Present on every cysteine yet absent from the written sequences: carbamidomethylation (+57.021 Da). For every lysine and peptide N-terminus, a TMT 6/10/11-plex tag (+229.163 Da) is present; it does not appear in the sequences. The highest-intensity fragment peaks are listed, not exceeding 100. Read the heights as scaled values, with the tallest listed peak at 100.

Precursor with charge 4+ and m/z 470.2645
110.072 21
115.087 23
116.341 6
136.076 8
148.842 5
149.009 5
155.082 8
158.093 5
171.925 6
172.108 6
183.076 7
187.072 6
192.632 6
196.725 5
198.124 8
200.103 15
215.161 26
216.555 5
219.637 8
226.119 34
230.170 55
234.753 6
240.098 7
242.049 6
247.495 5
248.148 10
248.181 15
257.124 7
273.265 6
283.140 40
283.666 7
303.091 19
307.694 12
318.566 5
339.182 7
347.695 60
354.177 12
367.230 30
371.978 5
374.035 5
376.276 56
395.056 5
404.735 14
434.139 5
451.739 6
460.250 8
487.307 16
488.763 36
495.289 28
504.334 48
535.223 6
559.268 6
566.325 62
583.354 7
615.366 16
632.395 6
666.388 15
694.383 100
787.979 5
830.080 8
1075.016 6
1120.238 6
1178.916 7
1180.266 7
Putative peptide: HQAQPQGAQAQQK
Estimated confidence: 0.99
Lower-ranked matches: -
Cleavages seen: 9 of 12
From protein: Polyadenylate-binding protein (A1EAA0)
Location: 739-751
Species: Plasmodium falciparum
Neutral mass: 1877.029 Da
Peak annotations: 694.383 [b4] | 566.325 [b3] | 347.695 [b4++] | 376.276 [y1] | 230.170 [cleaved tag] | 504.334 [y2] | 283.140 [int PQG] | 488.763 [b7++] | 226.119 [int QP] | 367.230 [b1] | 495.289 [b2] | 110.072 [imm. H] | 487.307 [y2-NH3] | 615.366 [y3-NH3] | 200.103 [int QA] | 666.388 [a4] | 354.177 [int QPQ] | 248.148 [b2++] | 460.250 [b6++] | 198.124 [int QP-CO] | 257.124 [int QQ] | 339.182 [b4-NH3++] | 283.666 [b3++] | 451.739 [b6-NH3++] | 632.395 [y3] | 172.108 [int QA-CO]

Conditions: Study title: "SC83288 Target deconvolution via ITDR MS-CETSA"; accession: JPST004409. Species: Plasmodium falciparum. Sample conditions: run type: fraction series; material: live cells; treatment: SC83288 dose series and vehicle (DMSO); thermal challenge temperature: 37 °C; TMT channels: 10-point SC83288 concentration range and DMSO; fraction: 8. enzyme=trypsin. Tandem mass spectra were obtained on Q Exactive by means of HCD fragmentation.